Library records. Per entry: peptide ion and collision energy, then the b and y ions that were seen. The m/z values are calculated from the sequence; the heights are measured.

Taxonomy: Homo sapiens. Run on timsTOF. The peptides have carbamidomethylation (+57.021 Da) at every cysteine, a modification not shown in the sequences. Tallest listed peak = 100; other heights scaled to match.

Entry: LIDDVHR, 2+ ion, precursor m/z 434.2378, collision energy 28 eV
312.18 14 y2
411.25 41 y3
457.23 19 b4
526.27 24 y4
556.30 10 b5
641.30 100 y5
754.38 24 y6

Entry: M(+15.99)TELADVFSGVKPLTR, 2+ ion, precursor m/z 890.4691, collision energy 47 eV
378.13 62 b3
486.30 72 y4
491.22 100 b4
562.25 64 b5
614.40 91 y5
677.28 58 b6
770.49 41 y7
776.35 40 b7
857.52 86 y8
923.42 49 b8
1004.59 50 y9
1218.68 74 y11
1289.72 42 y12
1402.81 23 y13

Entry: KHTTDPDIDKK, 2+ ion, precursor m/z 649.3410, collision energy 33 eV
390.23 64 y3
468.26 51 b4
503.32 42 y4
583.28 51 b5
715.40 55 y6
795.36 77 b7
908.45 15 b8
931.47 16 y8
1023.47 39 b9
1032.52 100 y9

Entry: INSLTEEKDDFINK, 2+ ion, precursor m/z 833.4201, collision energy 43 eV
261.16 57 y2
315.17 78 b3
428.25 49 b4
521.31 100 y4
529.30 49 b5
751.36 16 y6
1145.53 36 b10
1519.73 16 b13

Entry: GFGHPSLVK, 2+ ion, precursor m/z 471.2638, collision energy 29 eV
359.27 26 y3
399.18 42 b4
446.30 32 y4
543.35 100 y5
583.26 27 b6
680.41 21 y6
696.35 30 b7
737.43 39 y7
795.41 19 b8

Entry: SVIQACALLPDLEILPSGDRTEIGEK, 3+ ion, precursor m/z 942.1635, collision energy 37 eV
428.25 58 b4
499.29 37 b5
651.34 54 y12++
730.36 100 b7
772.40 45 y14++
843.44 29 b8
934.98 40 y17++
956.52 28 b9
991.53 68 y18++
1048.07 51 y19++
1083.59 36 y20++
1163.60 8 y21++
1188.59 12 y11
1199.12 90 y22++
1263.15 47 y23++

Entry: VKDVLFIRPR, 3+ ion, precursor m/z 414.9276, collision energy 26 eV
271.18 46 y4++
272.17 34 y2
343.20 11 b3
344.72 51 y5++
401.26 42 y6++
450.79 47 y7++
508.31 100 y8++
541.36 13 y4
555.35 14 b5
572.35 50 y9++
688.43 27 y5
801.51 21 y6
900.58 36 y7
1015.60 4 y8

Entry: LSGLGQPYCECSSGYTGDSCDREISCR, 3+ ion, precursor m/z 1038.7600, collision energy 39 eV
428.25 100 b5
556.31 56 b6
591.75 72 y9++
816.43 61 b8
1069.91 88 y18++
1279.99 72 y21++
1344.01 90 y22++

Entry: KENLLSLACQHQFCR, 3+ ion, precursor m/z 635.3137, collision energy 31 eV
372.19 73 b3
438.20 51 y6++
482.22 43 y3
485.27 51 b4
518.22 60 y7++
553.73 61 y8++
598.36 34 b5
610.28 63 y4
647.83 52 b11++
653.79 68 y10++
685.39 51 b6
710.33 55 y11++
747.34 55 y5
766.88 74 y12++
823.90 97 y13++
869.51 61 b8
875.39 54 y6
888.42 100 y14++
1029.54 13 b9
1035.42 36 y7
1106.46 24 y8
1157.60 22 b10
1219.55 7 y9
1306.58 38 y10
1419.66 32 y11

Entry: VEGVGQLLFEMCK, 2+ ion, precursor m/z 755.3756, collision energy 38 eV
229.12 84 b2
286.14 42 b3
307.14 79 y2
385.21 83 b4
438.18 94 y3
567.23 100 y4
570.29 78 b6
683.37 59 b7
714.29 53 y5
827.38 59 y6
940.46 54 y7
1068.52 41 y8
1072.57 24 b10
1125.54 50 y9
1203.61 37 b11
1281.63 29 y11

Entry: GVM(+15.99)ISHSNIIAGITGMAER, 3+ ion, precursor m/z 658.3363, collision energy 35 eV
304.13 62 b3
304.16 67 y2
375.20 52 y3
389.20 40 y7++
563.26 90 y5
664.31 100 y6
728.34 62 b7
777.39 77 y7
834.41 91 y8
835.42 53 b17++
835.44 44 y16++
842.38 75 b8
905.45 34 y9
908.96 86 y17++
955.47 55 b9
1018.53 58 y10
1068.55 58 b10
1139.59 34 b11
1196.61 55 b12

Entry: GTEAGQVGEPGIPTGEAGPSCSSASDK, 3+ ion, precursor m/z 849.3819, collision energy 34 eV
349.17 34 y3
420.21 25 y4
469.70 47 y9++
507.24 59 y5
544.24 100 b6
594.27 25 y6
598.25 59 y12++
626.76 42 y13++
643.30 39 b7
725.81 45 y15++
754.30 39 y7
829.37 54 b9
841.34 43 y8
859.39 97 y18++
926.42 38 b10
938.39 47 y9
952.42 53 y20++
983.44 58 b11
995.41 7 y10
1001.95 7 y21++
1066.45 62 y11
1096.53 41 b12
1130.01 39 y24++
1193.58 38 b13
1195.49 19 y12
1252.51 45 y13
1551.73 36 b17